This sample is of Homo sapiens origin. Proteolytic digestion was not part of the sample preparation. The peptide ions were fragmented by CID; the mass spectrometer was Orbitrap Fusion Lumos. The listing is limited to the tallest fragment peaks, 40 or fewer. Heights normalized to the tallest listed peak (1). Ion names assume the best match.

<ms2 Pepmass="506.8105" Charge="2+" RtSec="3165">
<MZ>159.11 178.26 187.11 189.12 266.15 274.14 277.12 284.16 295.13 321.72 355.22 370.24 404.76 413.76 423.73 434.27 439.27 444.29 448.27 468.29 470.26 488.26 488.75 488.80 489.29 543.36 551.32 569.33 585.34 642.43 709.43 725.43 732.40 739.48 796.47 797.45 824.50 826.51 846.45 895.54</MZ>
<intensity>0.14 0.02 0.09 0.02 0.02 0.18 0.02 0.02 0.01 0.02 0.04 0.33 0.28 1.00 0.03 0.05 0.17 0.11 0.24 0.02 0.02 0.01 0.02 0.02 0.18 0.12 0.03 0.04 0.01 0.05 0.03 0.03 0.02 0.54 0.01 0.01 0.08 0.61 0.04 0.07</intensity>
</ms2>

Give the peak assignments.
y8++ 413.76
y8 826.51
y7 739.48
y7++ 370.24
y8-H2O++ 404.76
b9++ 448.27
b3 274.14
b9-H2O++ 439.27
a2 159.11
y5 543.36
y4 444.29
b2 187.11
b8 824.50
b9 895.54
y6 642.43
b6 569.33
b7 725.43
b6-H2O 551.32
y2 189.12
b5 470.26
int. VSP-H2O 266.15
y6++ 321.72
int. VSP 284.16

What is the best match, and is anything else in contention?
{"SVSPVVRVAV": 0.99}

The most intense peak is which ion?
The signal at m/z 413.76 corresponds to y8++, namely the last 8 residues (SPVVRVAV), charge 2+.

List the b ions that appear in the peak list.
b2, b3, b5, b6, b7, b8 and b9.